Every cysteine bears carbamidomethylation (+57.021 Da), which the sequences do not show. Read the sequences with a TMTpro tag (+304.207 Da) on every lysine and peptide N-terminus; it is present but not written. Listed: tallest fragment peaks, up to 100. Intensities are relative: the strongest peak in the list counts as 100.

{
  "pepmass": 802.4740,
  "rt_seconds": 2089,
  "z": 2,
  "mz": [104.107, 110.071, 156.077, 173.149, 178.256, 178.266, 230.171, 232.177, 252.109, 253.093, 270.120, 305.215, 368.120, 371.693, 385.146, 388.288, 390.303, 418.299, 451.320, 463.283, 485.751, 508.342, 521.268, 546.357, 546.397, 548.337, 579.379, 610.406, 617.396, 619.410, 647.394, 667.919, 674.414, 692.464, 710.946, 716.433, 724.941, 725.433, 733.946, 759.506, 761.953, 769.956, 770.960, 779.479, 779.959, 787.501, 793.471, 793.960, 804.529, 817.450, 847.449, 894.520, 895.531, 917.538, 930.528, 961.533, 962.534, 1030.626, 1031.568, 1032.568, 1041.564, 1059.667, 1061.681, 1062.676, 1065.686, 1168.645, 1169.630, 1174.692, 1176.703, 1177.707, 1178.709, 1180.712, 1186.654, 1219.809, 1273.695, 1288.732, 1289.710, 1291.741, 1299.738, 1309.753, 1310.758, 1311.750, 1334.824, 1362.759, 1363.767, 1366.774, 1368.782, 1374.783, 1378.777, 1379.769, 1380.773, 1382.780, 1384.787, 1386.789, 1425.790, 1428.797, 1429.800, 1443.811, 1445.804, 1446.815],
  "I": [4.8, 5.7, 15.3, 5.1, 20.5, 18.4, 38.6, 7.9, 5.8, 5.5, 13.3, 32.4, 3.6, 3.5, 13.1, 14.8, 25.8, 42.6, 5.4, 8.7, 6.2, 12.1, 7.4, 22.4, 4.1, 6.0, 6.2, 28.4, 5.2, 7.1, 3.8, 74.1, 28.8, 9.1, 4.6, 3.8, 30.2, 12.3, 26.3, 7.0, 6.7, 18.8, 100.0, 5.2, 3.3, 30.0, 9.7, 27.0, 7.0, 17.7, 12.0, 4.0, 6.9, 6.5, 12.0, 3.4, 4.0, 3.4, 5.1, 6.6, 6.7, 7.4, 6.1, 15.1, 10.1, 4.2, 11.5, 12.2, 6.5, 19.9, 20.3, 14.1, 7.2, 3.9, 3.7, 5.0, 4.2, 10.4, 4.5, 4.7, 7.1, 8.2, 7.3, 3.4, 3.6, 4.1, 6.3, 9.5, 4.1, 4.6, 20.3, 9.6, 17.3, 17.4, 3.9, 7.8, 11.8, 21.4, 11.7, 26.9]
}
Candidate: IQQLKN(deam)NH
Match probability: 0.99
Mods: deamidation on N6
Chemical formula: C58[13C]14H120N16[15N]4O20
Theoretical neutral mass: 1602.9339 Da
Precursor error: -0.3 ppm
From protein: ATPase inhibitor, mitochondrial (Atp5if1, O35143)
Order taken from the database: none
Peak assignments: 110.071 -> immonium H; 156.077 -> y1; 252.109 -> y2-H2O; 253.093 -> y2-NH3; 270.120 -> y2; 305.215 -> tag ion; 368.120 -> y3-NH3; 385.146 -> y3; 390.303 -> a1; 418.299 -> b1; 546.357 -> b2; 610.406 -> b5++; 667.919 -> b6++; 674.414 -> b3; 716.433 -> b7-NH3++; 724.941 -> b7++; 759.506 -> a4; 787.501 -> b4; 793.471 -> parent-H2O++; 793.960 -> parent-NH3++; 817.450 -> y4; 930.528 -> y5; 1041.564 -> y6-NH3; 1169.630 -> y7-NH3; 1186.654 -> y7; 1219.809 -> b5; 1334.824 -> b6

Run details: Sample species: Mus musculus. The sample: material: heart. Protein cleavage by trypsin. Acquired on Orbitrap Fusion Lumos with HCD.